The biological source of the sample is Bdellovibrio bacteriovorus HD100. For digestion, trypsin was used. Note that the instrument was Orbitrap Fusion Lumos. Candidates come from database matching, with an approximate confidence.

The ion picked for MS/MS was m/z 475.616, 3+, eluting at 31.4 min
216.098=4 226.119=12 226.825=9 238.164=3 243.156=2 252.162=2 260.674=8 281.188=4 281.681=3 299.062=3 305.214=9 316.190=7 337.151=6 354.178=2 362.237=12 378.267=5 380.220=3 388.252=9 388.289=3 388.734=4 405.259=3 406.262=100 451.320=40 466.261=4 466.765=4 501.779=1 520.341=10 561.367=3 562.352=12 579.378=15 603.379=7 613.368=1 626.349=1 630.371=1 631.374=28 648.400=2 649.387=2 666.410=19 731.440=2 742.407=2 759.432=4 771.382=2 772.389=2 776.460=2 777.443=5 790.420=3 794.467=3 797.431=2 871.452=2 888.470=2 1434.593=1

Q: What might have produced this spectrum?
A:
1) (+304.21)-TPQQSQK(+304.21) (confidence 99%)

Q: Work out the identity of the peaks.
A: 216.098 int QS | 226.119 int PQ | 281.681 y2-NH3²⁺ | 305.214 cleaved tag | 354.178 int PQQ | 378.267 a1 | 388.734 y4-H2O²⁺ | 406.262 b1 | 451.320 y1 | 501.779 y6-NH3²⁺ | 561.367 y2-H2O | 562.352 y2-NH3 | 579.378 y2 | 603.379 a3 | 613.368 b3-H2O | 631.374 b3 | 648.400 y3-H2O | 649.387 y3-NH3 | 666.410 y3 | 731.440 a4 | 742.407 b4-NH3 | 759.432 b4 | 776.460 y4-H2O | 777.443 y4-NH3 | 794.467 y4

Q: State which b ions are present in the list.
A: b1, b3 and b4.

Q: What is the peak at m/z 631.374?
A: The signal at m/z 631.374 is annotated b3: the first 3 residues (TPQ), charge 1+.

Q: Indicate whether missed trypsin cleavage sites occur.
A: It has none.

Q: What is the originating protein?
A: Uncharacterized protein (Bd2792, Q6MJI5), residues 191 to 197.